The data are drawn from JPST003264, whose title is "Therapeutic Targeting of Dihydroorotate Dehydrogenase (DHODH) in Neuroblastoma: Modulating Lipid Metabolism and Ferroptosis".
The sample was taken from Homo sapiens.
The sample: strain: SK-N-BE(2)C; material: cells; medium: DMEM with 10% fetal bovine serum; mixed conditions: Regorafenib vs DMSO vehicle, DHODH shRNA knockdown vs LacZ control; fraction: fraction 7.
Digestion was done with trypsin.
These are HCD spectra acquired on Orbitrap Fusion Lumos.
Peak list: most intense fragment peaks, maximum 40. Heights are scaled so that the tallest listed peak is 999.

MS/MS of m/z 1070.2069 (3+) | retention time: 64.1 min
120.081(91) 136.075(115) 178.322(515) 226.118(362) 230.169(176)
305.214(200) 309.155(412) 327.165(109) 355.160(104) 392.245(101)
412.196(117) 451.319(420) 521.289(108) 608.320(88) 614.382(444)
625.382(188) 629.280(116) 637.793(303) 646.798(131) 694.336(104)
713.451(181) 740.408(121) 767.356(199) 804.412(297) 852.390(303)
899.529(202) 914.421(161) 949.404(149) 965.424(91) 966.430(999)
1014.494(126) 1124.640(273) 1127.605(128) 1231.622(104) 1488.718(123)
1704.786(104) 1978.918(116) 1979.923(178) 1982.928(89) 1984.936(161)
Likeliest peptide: [+304.2071]-TDSEDNPQTLLFSATC[+57.0215]PQWVYK[+304.2071]
Certainty: 90%
Monoisotopic mass: 3207.6044 Da
Intensity explained: 55%
Cleavages seen: 9 of 21
Protein: ATP-dependent RNA helicase DDX50 (DDX50, Q9BQ39)
Protein positions: 314-335
Measured neutral mass: 3207.599 Da
Stretches of unproven order: T1-D2, E4-D5, P7-C16, P17-Q18
Assignments:
120.081 imm(F)
136.075 imm(Y)
226.118 internal PQ
305.214 whole tag
309.155 internal PQT-18
327.165 internal PQT
412.196 internal PQW
451.319 y1
521.289 b2
608.320 b3
614.382 y2
713.451 y3
852.390 b5
899.529 y4
949.404 b6-17
966.430 b6
1124.640 y6